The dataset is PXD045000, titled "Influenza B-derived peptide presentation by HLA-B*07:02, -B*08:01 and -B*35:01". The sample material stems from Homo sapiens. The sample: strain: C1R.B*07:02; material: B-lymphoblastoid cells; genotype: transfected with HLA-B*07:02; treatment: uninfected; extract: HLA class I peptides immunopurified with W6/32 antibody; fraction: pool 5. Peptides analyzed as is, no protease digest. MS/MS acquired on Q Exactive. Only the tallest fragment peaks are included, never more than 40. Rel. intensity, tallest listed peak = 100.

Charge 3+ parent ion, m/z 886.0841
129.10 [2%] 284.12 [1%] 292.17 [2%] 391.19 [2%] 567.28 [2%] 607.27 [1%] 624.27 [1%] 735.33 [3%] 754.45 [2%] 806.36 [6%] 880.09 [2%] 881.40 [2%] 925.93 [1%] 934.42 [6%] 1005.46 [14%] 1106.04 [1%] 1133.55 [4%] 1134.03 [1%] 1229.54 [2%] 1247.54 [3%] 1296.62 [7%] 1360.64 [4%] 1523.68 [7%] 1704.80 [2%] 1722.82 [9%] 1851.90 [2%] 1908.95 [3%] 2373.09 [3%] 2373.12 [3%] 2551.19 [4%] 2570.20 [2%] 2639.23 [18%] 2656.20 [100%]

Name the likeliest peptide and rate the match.
GPEYWDRNTQIYKAQAQTDRES [secure]

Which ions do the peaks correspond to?
1005.46  y9
1722.82  b14
1296.62  y11
1523.68  b12
934.42  y8
806.36  y7
1360.64  b11
2551.19  b21
1133.55  y10
1247.54  b10
1908.95  y16
735.33  y6
2373.12  y19
1229.54  b10-H2O
1704.80  b14-H2O
391.19  y3
567.28  y10²⁺
880.09  precursor-H2O³⁺
925.93  b15²⁺
607.27  y5
284.12  b3
624.27  b10²⁺

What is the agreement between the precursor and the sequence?
From the calculated m/z, 886.0844, an error of -0.3 ppm follows.

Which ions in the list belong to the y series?
y3, y5, y6, y7, y8, y9, y10, y11, y16 and y19.

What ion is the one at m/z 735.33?
m/z 735.33 = y6; the last 6 residues (QTDRES), charge 1+.

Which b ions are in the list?
b3, b10, b11, b12, b14, b15 and b21.